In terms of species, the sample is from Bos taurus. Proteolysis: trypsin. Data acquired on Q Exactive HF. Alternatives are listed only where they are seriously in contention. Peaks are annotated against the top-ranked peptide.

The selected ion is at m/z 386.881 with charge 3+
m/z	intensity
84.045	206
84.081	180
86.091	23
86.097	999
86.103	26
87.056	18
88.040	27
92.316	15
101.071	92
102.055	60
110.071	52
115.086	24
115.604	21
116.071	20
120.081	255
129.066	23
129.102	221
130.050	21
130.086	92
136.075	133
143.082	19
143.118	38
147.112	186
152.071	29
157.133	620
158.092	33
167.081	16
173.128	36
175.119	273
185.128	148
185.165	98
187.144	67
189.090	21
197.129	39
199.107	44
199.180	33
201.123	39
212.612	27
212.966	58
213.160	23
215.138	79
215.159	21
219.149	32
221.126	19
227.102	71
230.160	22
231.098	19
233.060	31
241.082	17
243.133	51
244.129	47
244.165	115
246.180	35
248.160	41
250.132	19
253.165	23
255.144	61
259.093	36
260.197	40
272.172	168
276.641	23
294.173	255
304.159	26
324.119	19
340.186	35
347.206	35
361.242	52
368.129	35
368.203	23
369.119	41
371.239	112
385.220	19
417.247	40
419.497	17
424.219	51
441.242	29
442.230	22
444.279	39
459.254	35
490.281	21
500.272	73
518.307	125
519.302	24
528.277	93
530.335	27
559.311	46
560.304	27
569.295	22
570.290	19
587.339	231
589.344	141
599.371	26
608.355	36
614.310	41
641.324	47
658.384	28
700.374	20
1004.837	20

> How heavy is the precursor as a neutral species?
That works out to 1157.621 Da: (m/z − 1.00728) × 3.

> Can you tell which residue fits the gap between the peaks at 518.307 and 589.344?
For a gap of 71.037, the match is alanine (A), with residue mass 71.037.

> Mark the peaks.
imm. Q-NH3 84.045; imm. K-NH3 84.081; imm. D 88.040; imm. Q 101.071; imm. F 120.081; y1-NH3 158.092; y1 175.119; b4-H2O++ 212.612; b2-NH3 227.102; b2 244.129; y2-NH3 255.144; y2 272.172; b5-H2O++ 276.641; y3 371.239; b4-H2O 424.219; b4 442.230; y4 518.307; b5 570.290; y5 589.344; b6 641.324; y6-NH3 700.374

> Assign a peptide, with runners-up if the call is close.
KDPTQAFVPR
Match probability: 99%
Other possibilities: none

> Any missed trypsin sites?
Total missed: 1 (after K1).

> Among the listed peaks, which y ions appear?
y1, y2, y3, y4 and y5.